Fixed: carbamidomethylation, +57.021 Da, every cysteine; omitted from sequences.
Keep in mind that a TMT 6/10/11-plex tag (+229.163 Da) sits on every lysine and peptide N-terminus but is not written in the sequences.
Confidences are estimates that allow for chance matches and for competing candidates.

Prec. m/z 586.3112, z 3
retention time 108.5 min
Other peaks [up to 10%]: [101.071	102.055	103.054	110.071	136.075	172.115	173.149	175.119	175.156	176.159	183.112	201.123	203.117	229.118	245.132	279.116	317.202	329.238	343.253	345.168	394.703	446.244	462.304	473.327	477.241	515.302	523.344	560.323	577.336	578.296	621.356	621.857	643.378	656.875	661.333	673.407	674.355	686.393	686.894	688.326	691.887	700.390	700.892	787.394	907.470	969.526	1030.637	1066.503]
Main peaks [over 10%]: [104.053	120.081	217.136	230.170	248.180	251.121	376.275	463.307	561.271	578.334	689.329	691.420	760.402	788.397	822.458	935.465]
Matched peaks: 376.275 y1; 463.307 y2; 578.334 y3; 691.420 y4; 822.458 y5; 969.526 y6; 317.202 b1; 446.244 b2; 561.271 b3; 689.329 b4; 788.397 b5; 935.465 b6; 1066.503 b7; 560.323 y3-H2O; 673.407 y4-H2O; 661.333 a4; 760.402 a5; 907.470 a6; 201.123 int. ID-CO; 217.136 int. MI-CO; 229.118 int. ID; 245.132 int. MI; 251.121 int. FM-CO; 279.116 int. FM; 101.071 imm. Q; 102.055 imm. E; 104.053 imm. M; 120.081 imm. F; 230.170 tag ion
Assignment: SEDQVFMIDSK [0.99]
Modified residues: only the fixed ones; Calculated monoisotopic mass: 1755.9119 Da; Bonds covered: 10 of 10; Observed mass: 1755.912 Da

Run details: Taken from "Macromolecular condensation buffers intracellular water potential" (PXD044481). Taxonomy: Mus musculus. Sample conditions: material: primary lung fibroblasts; tmt channels: control, hypoosmotic, hyperosmotic, low temperature, high temperature (duplicates) mixed in one run. Enzyme: trypsin. The peptide ions were fragmented by HCD; the mass spectrometer was Q Exactive.